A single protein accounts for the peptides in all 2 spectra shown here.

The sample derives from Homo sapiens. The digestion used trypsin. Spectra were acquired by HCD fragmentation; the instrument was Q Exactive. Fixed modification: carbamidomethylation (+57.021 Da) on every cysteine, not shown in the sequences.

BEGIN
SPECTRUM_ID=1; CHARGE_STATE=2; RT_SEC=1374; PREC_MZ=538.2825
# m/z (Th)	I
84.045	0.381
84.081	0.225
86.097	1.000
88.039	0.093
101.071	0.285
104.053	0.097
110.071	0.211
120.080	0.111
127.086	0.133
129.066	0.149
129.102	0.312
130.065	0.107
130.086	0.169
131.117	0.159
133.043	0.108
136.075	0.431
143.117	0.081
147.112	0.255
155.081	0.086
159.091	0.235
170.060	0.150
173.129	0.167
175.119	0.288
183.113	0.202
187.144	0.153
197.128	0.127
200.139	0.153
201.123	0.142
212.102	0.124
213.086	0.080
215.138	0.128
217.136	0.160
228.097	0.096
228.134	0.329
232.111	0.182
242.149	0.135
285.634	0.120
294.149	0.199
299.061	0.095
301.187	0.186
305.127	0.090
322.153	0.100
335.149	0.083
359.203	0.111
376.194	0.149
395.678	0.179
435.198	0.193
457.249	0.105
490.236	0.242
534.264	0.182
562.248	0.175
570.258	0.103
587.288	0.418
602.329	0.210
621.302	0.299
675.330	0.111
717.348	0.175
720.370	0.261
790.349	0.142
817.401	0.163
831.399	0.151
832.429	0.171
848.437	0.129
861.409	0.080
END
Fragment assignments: 147.112 (y1), 435.198 (y3), 534.264 (y4), 621.302 (y5), 720.370 (y6), 129.066 (b2), 228.134 (b3), 129.102 (y1-H2O), 130.086 (y1-NH3), 831.399 (y7-NH3), 101.071 (a2), 200.139 (a3), 84.045 (Q-NH3 immonium), 84.081 (K-NH3 immonium), 133.043 (C(cam) immonium)
Leading candidate: GAVQVSVCQK
Certainty: 0.99

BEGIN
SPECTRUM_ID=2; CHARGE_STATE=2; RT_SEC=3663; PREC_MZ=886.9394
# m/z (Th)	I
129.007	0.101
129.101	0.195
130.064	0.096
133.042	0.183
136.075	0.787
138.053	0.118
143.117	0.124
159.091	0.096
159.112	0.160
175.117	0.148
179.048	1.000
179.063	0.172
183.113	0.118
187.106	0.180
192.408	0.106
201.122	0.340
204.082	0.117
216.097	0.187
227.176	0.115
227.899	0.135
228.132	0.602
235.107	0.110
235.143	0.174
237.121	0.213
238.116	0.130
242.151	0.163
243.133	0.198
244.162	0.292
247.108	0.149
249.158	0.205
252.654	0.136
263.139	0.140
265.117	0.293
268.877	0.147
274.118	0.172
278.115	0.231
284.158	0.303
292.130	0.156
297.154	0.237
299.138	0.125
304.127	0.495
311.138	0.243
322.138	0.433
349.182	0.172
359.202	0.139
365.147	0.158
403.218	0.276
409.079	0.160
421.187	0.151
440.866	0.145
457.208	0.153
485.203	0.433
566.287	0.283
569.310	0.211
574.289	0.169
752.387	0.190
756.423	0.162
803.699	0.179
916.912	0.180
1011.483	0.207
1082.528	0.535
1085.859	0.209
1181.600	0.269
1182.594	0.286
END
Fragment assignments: 179.048 (y1), 278.115 (y2), 365.147 (y3), 265.117 (b2), 485.203 (b4), 1011.483 (b9), 1082.528 (b10), 1181.600 (b11), 247.108 (b2-H2O), 237.121 (a2), 457.208 (a4), 228.132 (int(GAV)), 242.151 (int(LGA)), 304.127 (int(TYG-H2O)), 322.138 (int(TYG)), 569.310 (int(PMLGAV)), 133.042 (C(cam) immonium), 136.075 (Y immonium), 1182.594 (b11 iso1)
Leading candidate: YTYGKPMLGAVQVSVC
Certainty: 0.99

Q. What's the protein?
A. Alpha-2-macroglobulin-like protein 1 (A2ML1, A8K2U0).

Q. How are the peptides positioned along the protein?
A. YTYGKPMLGAVQVSVC (244-259), GAVQVSVCQK (252-261).

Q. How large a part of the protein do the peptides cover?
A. That is 18 of 1454 residues, so 1%.